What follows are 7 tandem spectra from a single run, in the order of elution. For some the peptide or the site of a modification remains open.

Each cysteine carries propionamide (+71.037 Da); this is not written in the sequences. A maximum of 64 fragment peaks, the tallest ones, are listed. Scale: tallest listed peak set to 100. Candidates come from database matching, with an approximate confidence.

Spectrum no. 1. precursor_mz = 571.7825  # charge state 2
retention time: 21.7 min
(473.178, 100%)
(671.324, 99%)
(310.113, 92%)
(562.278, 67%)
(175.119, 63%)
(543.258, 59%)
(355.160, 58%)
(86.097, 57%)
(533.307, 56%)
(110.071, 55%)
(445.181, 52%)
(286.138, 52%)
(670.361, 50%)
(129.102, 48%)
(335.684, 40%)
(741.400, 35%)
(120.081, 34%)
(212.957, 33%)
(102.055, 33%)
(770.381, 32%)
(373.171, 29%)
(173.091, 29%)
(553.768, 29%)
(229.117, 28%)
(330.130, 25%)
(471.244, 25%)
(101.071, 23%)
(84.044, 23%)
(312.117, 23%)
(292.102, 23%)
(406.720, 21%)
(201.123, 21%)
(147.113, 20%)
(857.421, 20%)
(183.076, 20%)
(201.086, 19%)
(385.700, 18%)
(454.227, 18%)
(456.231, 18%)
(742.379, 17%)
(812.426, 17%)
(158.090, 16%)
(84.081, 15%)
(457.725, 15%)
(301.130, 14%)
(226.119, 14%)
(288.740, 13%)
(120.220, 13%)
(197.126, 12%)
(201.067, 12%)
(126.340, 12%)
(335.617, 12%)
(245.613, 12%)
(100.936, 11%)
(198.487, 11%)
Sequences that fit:
1. (+27.99)-SLGSVQSSGHR | 0.90
Assignments:
ion	m/z
y6	671.324
y1	175.119
y5	543.258
b4-H2O	355.160
imm(L/I)	86.097
imm(H)	110.071
b3	286.138
y7	770.381
b4	373.171
b2	229.117
imm(Q)	101.071
imm(Q-NH3)	84.044
a2	201.123
y8	857.421
y7++	385.700
b5-H2O	454.227
y4	456.231
y1-NH3	158.090
y9++	457.725

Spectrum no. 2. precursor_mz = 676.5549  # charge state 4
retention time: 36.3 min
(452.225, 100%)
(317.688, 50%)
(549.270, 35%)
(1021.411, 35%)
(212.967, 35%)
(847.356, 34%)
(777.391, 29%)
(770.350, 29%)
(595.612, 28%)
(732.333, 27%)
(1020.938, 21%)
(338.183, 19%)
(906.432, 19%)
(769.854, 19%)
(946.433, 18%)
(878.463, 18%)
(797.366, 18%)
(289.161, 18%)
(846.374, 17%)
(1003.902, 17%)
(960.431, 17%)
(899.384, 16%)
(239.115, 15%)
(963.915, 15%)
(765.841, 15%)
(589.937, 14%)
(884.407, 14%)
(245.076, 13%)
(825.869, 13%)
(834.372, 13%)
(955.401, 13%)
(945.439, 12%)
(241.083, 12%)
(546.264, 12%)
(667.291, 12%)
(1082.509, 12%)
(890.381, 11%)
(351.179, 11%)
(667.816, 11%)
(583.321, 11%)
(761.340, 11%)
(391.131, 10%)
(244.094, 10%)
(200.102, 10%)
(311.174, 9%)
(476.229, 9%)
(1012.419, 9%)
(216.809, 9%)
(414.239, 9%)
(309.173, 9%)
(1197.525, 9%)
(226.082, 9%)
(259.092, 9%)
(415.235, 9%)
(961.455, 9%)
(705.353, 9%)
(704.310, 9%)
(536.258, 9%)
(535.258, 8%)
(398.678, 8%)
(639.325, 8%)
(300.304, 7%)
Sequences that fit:
1. THVNPIDEEENEVN(+0.98)HVNGEQENR | 0.45
2. THVNPIDEEENEVNHVN(+0.98)GEQENR | 0.35
3. THVNPIDEEENEVNHVNGEQENR via the M+1 peak | 0.15
Assignments (best match):
ion	m/z
b4	452.225
b5	549.270
y17++	1021.411
b7	777.391
y13++	770.350
y6	732.333
b3	338.183
b8	906.432
y2	289.161
y7	846.374
y15++	899.384
b2	239.115
y16++	963.915
internal-DE	245.076
y14-H2O++	825.869
y16-NH3++	955.401
y8	945.439
internal-EE-H2O	241.083
y4	546.264
y9	1082.509
y15-H2O++	890.381
internal-HVN	351.179
y13-H2O++	761.340
internal-EN	244.094
internal-VNP	311.174
y17-H2O++	1012.419
y10	1197.525
internal-EN-H2O	226.082
internal-EE	259.092
b12++	704.310

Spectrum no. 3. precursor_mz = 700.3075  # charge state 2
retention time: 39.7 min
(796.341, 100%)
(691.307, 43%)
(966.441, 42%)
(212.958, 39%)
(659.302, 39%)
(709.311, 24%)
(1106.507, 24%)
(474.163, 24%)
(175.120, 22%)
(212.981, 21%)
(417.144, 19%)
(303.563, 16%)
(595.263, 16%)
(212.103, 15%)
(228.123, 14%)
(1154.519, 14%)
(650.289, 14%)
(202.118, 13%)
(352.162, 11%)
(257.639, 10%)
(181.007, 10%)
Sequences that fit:
1. QTGM(+15.99)GISNMW(+31.99)AR | 0.30
2. QTGM(+15.99)GISNM(+31.99)WAR | 0.10
Assignments (best match):
ion	m/z
y6	796.341
b7	691.307
y8	966.441
y5	709.311
y10-CH4SO	1106.507
b5-NH3	474.163
y1	175.120
b4-NH3	417.144
y4	595.263
b2-H2O	212.103
a2	202.118

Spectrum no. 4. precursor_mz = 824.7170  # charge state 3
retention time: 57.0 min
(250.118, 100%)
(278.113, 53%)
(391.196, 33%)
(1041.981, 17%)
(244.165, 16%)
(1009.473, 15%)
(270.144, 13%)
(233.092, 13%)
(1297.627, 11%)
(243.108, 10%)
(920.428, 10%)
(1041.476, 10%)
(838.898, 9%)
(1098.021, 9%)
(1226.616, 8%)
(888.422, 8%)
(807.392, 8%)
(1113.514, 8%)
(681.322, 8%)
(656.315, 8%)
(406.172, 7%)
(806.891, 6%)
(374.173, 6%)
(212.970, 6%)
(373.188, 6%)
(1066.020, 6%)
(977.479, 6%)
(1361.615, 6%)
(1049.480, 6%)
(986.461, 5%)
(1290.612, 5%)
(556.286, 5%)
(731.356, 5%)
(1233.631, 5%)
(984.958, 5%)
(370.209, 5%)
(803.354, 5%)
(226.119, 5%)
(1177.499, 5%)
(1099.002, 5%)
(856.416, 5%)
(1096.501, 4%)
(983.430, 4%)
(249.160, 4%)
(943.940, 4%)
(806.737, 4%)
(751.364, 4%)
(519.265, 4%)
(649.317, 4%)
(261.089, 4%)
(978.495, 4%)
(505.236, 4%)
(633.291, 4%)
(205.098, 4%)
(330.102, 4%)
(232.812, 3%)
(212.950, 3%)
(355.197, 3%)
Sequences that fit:
1. NYINQYSEVAIQM(+31.99)VMHM(+15.99)QPK | 0.55
2. NYINQYSEVAIQMVM(+31.99)HM(+15.99)QPK | 0.30
Assignments (best match):
ion	m/z
a2	250.118
b2	278.113
b3	391.196
y17++ iso1	1041.981
y2	244.165
y17-CH4SO++	1009.473
internal-NQ	243.108
y15++	920.428
y17++	1041.476
y14++	838.898
y18++	1098.021
y15-CH4SO++	888.422
y14-CH4SO++ iso1	807.392
y9-CH4SO	1113.514
y11++	681.322
y5	656.315
internal-NQY	406.172
y14-CH4SO++	806.891
b3-NH3	374.173
b3-H2O	373.188
y18-CH4SO++	1066.020
y11	1361.615
y10	1290.612
internal-QP	226.119
y9	1177.499
y4	519.265
b2-NH3	261.089
b4	505.236
b5	633.291
y3-NH3	355.197

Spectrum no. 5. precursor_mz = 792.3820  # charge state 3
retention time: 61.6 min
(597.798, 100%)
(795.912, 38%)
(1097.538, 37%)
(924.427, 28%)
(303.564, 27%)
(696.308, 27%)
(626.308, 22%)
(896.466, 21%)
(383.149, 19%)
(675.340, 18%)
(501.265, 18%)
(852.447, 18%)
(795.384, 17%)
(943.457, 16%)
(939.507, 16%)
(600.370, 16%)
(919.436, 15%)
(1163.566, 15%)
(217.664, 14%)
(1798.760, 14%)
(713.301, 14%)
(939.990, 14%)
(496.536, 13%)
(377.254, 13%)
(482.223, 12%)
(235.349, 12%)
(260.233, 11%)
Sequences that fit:
1. NMHVVDVELSGPPGPTGQSFAVH | 0.90
Assignments:
ion	m/z
y12++	597.798
y11	1097.538
b8	924.427
b6	696.308
y13++	626.308
b3	383.149
b7	795.384
y9	943.457
b11-H2O	1163.566
b4	482.223

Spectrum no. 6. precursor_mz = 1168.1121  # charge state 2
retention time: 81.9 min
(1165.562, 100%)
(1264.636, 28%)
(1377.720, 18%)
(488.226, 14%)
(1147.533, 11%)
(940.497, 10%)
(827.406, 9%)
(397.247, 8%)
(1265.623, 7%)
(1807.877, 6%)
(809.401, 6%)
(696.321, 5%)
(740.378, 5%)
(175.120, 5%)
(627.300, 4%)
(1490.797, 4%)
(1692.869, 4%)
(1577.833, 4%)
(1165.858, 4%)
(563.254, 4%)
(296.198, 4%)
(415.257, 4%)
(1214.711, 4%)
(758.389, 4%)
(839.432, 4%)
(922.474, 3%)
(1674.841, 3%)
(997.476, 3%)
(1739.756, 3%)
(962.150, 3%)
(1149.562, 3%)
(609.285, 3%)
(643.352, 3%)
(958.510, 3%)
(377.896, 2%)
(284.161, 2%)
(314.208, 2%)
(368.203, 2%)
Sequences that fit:
1. LSLTLDDSLLVPAGTLYGW(+15.99)ER | 0.70
Assignments:
ion	m/z
y10	1165.562
y11	1264.636
y12	1377.720
y3-H2O	488.226
b9-H2O	940.497
b8-H2O	827.406
b4-H2O	397.247
y16	1807.877
b7-H2O	740.378
y1	175.120
y13	1490.797
y15	1692.869
y14	1577.833
y4	563.254
b3-H2O	296.198
b4	415.257
b7	758.389
y15-H2O	1674.841
y8	997.476
b9	958.510
b3	314.208

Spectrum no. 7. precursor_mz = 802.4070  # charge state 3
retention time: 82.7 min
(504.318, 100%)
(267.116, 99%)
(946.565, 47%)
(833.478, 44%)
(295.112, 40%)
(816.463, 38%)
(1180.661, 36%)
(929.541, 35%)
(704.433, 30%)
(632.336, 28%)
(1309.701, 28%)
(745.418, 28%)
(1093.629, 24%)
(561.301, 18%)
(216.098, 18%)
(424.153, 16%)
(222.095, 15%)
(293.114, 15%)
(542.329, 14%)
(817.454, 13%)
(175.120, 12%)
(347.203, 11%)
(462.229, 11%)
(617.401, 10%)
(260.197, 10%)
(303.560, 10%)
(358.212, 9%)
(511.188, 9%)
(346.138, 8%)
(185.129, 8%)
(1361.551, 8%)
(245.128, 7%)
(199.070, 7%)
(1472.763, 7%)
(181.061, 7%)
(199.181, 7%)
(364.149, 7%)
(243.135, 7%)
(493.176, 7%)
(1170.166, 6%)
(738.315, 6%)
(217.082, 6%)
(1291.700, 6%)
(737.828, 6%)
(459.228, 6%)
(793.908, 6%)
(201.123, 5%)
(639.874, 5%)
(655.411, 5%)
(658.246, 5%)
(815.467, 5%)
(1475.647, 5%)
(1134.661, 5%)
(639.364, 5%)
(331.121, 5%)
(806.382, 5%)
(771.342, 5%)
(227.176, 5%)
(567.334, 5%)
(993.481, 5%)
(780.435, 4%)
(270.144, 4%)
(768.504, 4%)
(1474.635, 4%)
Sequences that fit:
1. MYESFIESLPFLKSLEVSER via the M+1 peak | 0.55
Assignments:
ion	m/z
a2	267.116
b2	295.112
b3	424.153
y14++	817.454
y1	175.120
internal-LPF	358.212
b4	511.188
internal-ESF-H2O	346.138
internal-ESF	364.149
b4-H2O	493.176
b6	771.342

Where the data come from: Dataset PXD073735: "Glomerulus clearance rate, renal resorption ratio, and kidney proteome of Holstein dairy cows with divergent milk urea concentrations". The biological material was derived from Bos taurus. Conditions of this sample: strain: German Holstein; material: kidney cortex and medulla; medium: total mixed ration, 15% crude protein. Enzyme used for proteolysis: trypsin. The data come from Q Exactive HF.